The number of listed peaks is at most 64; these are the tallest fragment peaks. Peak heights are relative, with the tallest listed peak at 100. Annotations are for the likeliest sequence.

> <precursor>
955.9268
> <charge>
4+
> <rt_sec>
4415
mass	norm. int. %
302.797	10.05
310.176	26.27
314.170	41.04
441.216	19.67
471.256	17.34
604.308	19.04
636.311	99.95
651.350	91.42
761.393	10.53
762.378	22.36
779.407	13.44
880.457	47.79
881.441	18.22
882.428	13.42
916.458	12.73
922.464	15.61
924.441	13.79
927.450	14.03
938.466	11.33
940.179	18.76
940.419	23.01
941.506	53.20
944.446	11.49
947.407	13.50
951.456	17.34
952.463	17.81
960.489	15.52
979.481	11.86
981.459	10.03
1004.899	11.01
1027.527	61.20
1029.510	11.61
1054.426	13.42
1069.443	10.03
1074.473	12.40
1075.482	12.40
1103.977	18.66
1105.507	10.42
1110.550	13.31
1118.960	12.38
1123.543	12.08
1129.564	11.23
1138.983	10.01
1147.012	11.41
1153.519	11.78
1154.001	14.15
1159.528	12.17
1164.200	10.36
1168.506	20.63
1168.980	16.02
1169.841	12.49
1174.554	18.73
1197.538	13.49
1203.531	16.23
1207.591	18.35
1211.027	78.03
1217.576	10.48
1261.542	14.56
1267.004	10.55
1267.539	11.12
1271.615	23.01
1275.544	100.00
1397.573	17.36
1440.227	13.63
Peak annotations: y2 = 310.176; b3 = 314.170; y3 = 441.216; y10-CH4SO(2+) = 604.308; y10(2+) = 636.311; y5 = 651.350; y6-NH3 = 762.378; y6 = 779.407; y7 = 880.457; y8 = 1027.527; b17(2+) = 1153.519; y19-H2O(2+) = 1168.506; y26(3+) = 1169.841; y9 = 1174.554; b18(2+) = 1211.027; y10 = 1271.615; b19(2+) = 1275.544; b21(2+) = 1397.573
Sequence: DVVVDLVC(gsh)YRRNGHNEMDEPM(ox)FTQPLMYK (unlikely)
Precursor neutral mass: 3819.678 Da

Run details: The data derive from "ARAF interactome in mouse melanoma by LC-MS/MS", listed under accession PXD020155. The sample was prepared from Mus musculus. Conditions of this sample: strain: NRAS-mutated mouse melanoma cells; material: cultured melanoma cells; medium: HAM F-12 with 10% fetal bovine serum; extract: anti-ARAF immunoprecipitation, on-bead tryptic digest. Digestion was done with trypsin. Mass spectrometer Q Exactive HF-X, fragmentation HCD.